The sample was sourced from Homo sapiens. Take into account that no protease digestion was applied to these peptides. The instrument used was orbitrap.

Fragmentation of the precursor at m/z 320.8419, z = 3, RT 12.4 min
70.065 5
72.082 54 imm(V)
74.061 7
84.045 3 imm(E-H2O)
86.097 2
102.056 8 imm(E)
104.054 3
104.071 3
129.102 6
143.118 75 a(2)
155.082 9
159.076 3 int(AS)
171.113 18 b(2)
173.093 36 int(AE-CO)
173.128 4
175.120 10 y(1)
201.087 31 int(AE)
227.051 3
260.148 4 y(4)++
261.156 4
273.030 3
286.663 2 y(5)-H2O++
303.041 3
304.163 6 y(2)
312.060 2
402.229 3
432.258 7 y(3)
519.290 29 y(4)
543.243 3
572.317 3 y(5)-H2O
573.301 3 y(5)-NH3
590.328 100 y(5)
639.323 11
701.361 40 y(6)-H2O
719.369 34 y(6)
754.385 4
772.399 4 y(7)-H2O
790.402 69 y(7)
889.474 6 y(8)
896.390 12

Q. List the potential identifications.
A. {"AVAEASKER": "99%"}